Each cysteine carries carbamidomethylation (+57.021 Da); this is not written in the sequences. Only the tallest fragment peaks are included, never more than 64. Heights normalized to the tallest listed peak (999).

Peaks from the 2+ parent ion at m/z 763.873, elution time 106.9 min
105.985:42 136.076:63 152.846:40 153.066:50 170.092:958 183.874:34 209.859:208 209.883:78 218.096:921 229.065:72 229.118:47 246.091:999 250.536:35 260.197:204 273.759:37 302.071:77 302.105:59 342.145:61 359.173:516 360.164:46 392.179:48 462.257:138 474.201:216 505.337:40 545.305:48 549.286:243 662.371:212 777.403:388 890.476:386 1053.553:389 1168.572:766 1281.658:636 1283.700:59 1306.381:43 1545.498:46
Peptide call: NMLDYLDLSSDIK, 0.99
Mods: none
Calculated monoisotopic mass: 1525.7334 Da
Share of listed intensity explained: 77%
Measured neutral mass: 1525.731 Da
Residues the ladder does not order: N1-M2, S10-D11, I12-K13
Matched peaks:
| m/z | ion |
|---|---|
| 136.08 | immonium Y |
| 218.10 | a2 |
| 229.07 | b2-17 |
| 229.12 | internal LD |
| 246.09 | b2 |
| 260.20 | y2 |
| 342.15 | b3-17 |
| 359.17 | b3 |
| 392.18 | internal LDY |
| 462.26 | y4 |
| 474.20 | b4 |
| 549.29 | y5 |
| 662.37 | y6 |
| 777.40 | y7 |
| 890.48 | y8 |
| 1053.55 | y9 |
| 1168.57 | y10 |
| 1281.66 | y11 |

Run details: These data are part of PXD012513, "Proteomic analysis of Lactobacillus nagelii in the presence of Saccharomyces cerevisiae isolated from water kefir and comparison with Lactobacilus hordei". Digested with trypsin. The peptide ions were fragmented by HCD; the mass spectrometer was Q Exactive HF.